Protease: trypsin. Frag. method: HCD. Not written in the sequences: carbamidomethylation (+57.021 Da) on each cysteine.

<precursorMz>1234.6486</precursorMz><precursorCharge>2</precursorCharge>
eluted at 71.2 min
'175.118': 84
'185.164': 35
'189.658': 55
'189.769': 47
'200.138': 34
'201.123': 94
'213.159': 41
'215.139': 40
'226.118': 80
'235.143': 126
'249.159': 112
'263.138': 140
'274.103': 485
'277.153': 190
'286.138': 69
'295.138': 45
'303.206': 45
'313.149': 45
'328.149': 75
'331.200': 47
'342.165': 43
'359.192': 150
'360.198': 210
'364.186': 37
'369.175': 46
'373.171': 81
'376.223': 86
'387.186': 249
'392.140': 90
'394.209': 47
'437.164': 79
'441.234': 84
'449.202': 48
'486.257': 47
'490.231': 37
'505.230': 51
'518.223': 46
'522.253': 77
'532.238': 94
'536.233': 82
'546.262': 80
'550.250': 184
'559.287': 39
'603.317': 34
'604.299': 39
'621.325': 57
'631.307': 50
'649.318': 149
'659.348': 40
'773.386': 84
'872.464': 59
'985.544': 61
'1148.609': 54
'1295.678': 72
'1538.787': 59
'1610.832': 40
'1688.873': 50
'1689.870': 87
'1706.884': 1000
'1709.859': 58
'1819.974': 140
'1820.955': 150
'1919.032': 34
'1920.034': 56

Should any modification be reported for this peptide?
Modifications to report: none.

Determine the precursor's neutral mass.
2467.283 Da, where the mass equals 2 times (m/z − 1.00728).

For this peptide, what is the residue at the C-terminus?
Arginine, written R.

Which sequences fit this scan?
TGDIYVIPAGSVFYLVNIGEGQR
P(correct): 0.99
Competing matches: none close

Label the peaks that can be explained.
m/z 175.118: y1
m/z 185.164: int. VI-CO
m/z 213.159: int. VI
m/z 226.118: int. PAG
m/z 235.143: int. YV-CO
m/z 249.159: int. IY-CO
m/z 263.138: int. YV
m/z 274.103: b3
m/z 277.153: int. IY
m/z 286.138: int. GDI
m/z 313.149: int. PAGS
m/z 359.192: a4
m/z 360.198: y3
m/z 369.175: b4-H2O
m/z 376.223: int. IYV
m/z 387.186: b4
m/z 449.202: int. GDIY
m/z 522.253: a5
m/z 532.238: b5-H2O
m/z 546.262: y5
m/z 550.250: b5
m/z 559.287: int. PAGSVF
m/z 621.325: a6
m/z 631.307: b6-H2O
m/z 649.318: b6
m/z 659.348: y6
m/z 773.386: y7
m/z 872.464: y8
m/z 985.544: y9
m/z 1148.609: y10
m/z 1295.678: y11
m/z 1538.787: y14
m/z 1688.873: y16-H2O
m/z 1689.870: y16-NH3
m/z 1706.884: y16
m/z 1819.974: y17
m/z 1919.032: y18
m/z 1920.034: y18 isotope

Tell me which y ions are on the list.
y1, y3, y5, y6, y7, y8, y9, y10, y11, y14, y16, y17 and y18.